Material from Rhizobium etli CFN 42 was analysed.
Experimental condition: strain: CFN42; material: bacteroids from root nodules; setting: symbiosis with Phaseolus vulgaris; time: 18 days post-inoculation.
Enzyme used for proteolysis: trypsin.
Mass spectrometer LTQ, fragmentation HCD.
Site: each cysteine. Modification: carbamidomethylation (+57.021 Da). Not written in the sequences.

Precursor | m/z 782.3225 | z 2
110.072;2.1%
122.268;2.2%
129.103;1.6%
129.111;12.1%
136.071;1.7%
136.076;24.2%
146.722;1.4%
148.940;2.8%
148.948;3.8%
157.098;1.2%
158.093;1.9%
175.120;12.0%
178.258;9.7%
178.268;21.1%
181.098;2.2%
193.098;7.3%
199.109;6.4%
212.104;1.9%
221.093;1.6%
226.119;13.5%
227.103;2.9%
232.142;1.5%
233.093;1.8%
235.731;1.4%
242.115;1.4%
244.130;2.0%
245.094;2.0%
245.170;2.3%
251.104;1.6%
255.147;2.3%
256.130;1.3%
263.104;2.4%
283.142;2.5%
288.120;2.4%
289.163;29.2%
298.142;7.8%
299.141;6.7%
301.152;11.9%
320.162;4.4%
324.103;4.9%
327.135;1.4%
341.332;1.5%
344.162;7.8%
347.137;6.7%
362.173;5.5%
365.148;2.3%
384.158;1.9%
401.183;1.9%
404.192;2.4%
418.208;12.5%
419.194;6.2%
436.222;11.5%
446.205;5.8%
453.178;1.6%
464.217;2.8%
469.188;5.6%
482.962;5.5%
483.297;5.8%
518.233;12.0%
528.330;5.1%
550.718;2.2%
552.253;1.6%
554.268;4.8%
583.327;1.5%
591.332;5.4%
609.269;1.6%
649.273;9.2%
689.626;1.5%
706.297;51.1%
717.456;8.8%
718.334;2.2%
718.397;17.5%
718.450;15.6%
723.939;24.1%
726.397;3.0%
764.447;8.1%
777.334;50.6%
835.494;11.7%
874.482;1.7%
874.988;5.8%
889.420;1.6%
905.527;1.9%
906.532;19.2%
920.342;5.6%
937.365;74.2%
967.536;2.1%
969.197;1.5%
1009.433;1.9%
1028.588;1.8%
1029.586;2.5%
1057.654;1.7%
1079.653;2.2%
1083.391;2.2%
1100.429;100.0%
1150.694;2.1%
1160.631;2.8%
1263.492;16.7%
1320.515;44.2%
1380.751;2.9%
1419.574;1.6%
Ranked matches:
- GSVGYYCAGMNDGGR, 99%
Molecular formula: C63H94N20O23S2; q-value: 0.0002; Protein: Formyl-methanofuran dehydrogenase domain 3 protein (glxC, Q2JZV6); Residues: 55-69; Organism: Rhizobium etli; Neutral mass: 1562.630 Da
Fragment ions:
- 129.103: internal VG-CO
- 136.076: immonium Y
- 157.098: internal VG
- 158.093: y1-NH3
- 175.120: y1
- 193.098: internal GY-CO
- 221.093: internal GY
- 226.119: b3-H2O
- 232.142: y2
- 244.130: b3
- 283.142: b4-H2O
- 289.163: y3
- 299.141: internal YY-CO
- 301.152: b4
- 320.162: internal VGY
- 324.103: internal YC
- 327.135: internal YY
- 384.158: internal GYY
- 404.192: y4
- 436.222: a5
- 446.205: b5-H2O
- 464.217: b5
- 469.188: y9^2
- 518.233: y5
- 550.718: y10^2
- 609.269: b6-H2O
- 649.273: y6
- 706.297: y7
- 777.334: y8
- 920.342: y9-NH3
- 937.365: y9
- 1100.429: y10
- 1263.492: y11
- 1320.515: y12
- 1419.574: y13